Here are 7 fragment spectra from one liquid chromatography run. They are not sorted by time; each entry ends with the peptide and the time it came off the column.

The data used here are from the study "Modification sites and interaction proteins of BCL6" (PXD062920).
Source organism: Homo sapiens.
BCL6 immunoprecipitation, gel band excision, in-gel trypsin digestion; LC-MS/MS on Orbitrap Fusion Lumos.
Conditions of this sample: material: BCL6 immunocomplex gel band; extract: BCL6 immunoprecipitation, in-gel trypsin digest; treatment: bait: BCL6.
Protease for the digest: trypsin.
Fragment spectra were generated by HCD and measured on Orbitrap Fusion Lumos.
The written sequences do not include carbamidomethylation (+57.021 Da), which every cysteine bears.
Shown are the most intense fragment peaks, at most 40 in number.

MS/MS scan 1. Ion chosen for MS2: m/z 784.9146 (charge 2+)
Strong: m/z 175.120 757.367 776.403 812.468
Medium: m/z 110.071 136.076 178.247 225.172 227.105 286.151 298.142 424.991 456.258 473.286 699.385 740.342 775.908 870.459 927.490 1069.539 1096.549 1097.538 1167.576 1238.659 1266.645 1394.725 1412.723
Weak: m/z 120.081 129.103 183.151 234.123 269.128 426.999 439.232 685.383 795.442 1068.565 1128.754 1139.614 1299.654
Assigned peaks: 175.120 is y1+, 473.286 is y4+, 699.385 is y6+, 812.468 is y7+, 927.490 is y8+, 1299.654 is y11+, 1412.723 is y12+, 456.258 is b4+, 757.367 is b6+, 870.459 is b7+, 1096.549 is b9+, 1167.576 is b10+, 1266.645 is b11+, 1394.725 is b12+, 286.151 is y2-NH3+, 795.442 is y7-NH3+, 439.232 is b4-NH3+, 740.342 is b6-NH3+, 1238.659 is a11+, 775.908 is precursor-H2O++, 776.403 is precursor-NH3++, 227.105 is internal PE, 298.142 is internal PEA
ID: RLGEWDLPEAVQR (prob. 0.99)
Retention time: 29.9 min

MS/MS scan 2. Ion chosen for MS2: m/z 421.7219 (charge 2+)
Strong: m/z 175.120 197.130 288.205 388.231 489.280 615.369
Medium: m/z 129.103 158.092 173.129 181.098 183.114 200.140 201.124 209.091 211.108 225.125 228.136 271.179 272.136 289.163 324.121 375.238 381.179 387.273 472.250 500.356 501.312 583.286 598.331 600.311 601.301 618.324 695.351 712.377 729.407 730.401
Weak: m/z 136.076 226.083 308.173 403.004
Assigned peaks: 175.120 is y1+, 288.205 is y2+, 375.238 is y3+, 489.280 is y4+, 618.324 is y5+, 225.125 is b2+, 158.092 is y1-NH3+, 271.179 is y2-NH3+, 472.250 is y4-NH3+, 600.311 is y5-H2O+, 601.301 is y5-NH3+, 197.130 is a2+, 173.129 is internal SL-CO, 183.114 is internal SL-H2O, 201.124 is internal SL
ID: (pyro)-QLENSLR (prob. 0.99)
Retention time: 20.9 min

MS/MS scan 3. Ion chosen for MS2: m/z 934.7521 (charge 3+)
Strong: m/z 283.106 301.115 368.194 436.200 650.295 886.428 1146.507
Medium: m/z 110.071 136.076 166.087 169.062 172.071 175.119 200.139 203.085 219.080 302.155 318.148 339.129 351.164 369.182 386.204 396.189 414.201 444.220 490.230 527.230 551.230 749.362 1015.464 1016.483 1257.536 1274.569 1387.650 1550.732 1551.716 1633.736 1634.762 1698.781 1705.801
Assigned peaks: 175.119 is y1+, 436.200 is y3+, 551.230 is y4+, 650.295 is y5+, 749.362 is y6+, 886.428 is y7+, 1015.464 is y8+, 1146.507 is y9+, 1274.569 is y10+, 1387.650 is y11+, 1550.732 is y12+, 301.115 is b3+, 414.201 is b4+, 1257.536 is y10-NH3+, 169.062 is b2-H2O+, 283.106 is b3-H2O+, 396.189 is b4-H2O+, 527.230 is b5-H2O+, 386.204 is a4+, 172.071 is internal GN, 203.085 is internal MA, 219.080 is internal M(ox)A, 302.155 is internal MAV, 318.148 is internal AVM(ox), 110.071 is imm. H, 136.076 is imm. Y
ID: EGNIMAVM(ox)ATAM(ox)YLQMEHVVDTCR (prob. 0.95)
Retention time: 42.4 min

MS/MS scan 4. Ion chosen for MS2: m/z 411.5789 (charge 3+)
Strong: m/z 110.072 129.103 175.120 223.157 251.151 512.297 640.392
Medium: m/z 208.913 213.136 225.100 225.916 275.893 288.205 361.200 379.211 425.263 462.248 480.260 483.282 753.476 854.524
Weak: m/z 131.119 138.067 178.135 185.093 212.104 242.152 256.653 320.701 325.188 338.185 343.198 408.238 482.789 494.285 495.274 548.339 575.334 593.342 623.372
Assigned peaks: 175.120 is y1+, 288.205 is y2+, 425.263 is y3+, 213.136 is y3++, 512.297 is y4+, 256.653 is y4++, 640.392 is y5+, 320.701 is y5++, 753.476 is y6+, 854.524 is y7+, 548.339 is y9++, 251.151 is b2+, 379.211 is b3+, 480.260 is b4+, 593.342 is b5+, 408.238 is y3-NH3+, 494.285 is y4-H2O+, 495.274 is y4-NH3+, 623.372 is y5-NH3+, 482.789 is y8-H2O++, 483.282 is y8-NH3++, 361.200 is b3-H2O+, 462.248 is b4-H2O+, 575.334 is b5-H2O+, 223.157 is a2+, 225.100 is internal SH, 242.152 is internal LQ, 325.188 is internal LQT-H2O, 338.185 is internal SHL, 343.198 is internal LQT, 110.072 is imm. H
ID: HLQTLKSHLR (prob. 0.99)
Retention time: 6.1 min

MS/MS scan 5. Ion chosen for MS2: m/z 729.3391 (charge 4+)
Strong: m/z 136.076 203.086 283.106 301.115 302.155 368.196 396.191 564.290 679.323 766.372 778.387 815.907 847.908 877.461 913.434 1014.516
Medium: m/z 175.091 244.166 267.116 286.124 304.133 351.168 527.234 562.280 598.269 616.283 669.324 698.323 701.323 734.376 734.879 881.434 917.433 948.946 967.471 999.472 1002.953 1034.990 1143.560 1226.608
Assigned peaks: 564.290 is y4+, 679.323 is y5+, 778.387 is y6+, 877.461 is y7+, 1014.516 is y8+, 1143.560 is y9+, 766.372 is y12++, 847.908 is y13++, 913.434 is y14++, 948.946 is y15++, 999.472 is y16++, 1034.990 is y17++, 301.115 is b3+, 616.283 is b6+, 917.433 is b9+, 1226.608 is y10-CH4SO+, 701.323 is y11-NH3++, 734.376 is y12-CH4SO++, 815.907 is y13-CH4SO++, 881.434 is y14-CH4SO++, 967.471 is y16-CH4SO++, 283.106 is b3-H2O+, 396.191 is b4-H2O+, 527.234 is b5-H2O+, 598.269 is b6-H2O+, 698.323 is b7-NH3+, 175.091 is internal MA-CO, 203.086 is internal MA, 286.124 is internal MAT-H2O, 302.155 is internal MAV, 304.133 is internal MAT, 136.076 is imm. Y, 734.879 is y12-CH4SO++ isotope
ID: EGNIMAVMATAMYLQM(ox)EHVVDTCRK (prob. 0.99)
Retention time: 47.9 min

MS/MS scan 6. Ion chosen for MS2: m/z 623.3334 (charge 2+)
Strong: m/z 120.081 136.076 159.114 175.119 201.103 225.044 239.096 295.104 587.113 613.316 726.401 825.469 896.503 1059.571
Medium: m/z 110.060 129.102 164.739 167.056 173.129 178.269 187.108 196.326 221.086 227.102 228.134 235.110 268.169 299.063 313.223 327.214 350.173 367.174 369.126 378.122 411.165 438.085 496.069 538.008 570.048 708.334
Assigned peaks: 175.119 is y1+, 613.316 is y5+, 726.401 is y6+, 825.469 is y7+, 896.503 is y8+, 1059.571 is y9+, 187.108 is b2+, 350.173 is b3+, 159.114 is a2+, 235.110 is internal YA, 120.081 is imm. F, 136.076 is imm. Y
ID: SVYAVLGFSFR (prob. 0.99)
Retention time: 47.2 min

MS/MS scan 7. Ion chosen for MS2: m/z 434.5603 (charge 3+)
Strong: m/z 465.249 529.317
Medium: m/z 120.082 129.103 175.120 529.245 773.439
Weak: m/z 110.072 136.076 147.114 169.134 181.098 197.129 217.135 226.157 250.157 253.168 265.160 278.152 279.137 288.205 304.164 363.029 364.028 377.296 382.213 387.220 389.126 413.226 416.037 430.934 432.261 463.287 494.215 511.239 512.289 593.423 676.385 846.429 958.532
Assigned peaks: 175.120 is y1+, 304.164 is y2+, 432.261 is y3+, 529.317 is y4+, 265.160 is y4++, 676.385 is y5+, 773.439 is y6+, 387.220 is y6++, 958.532 is y8+, 529.245 is b5+, 512.289 is y4-NH3+, 181.098 is b2-CH4SO+, 465.249 is b5-CH4SO+, 511.239 is b5-H2O+, 169.134 is internal PV-CO, 197.129 is internal PV, 226.157 is internal PK, 382.213 is internal PVAN, 120.082 is imm. F
ID: M(ox)PVANPFPKER (prob. 0.99)
Retention time: 11.8 min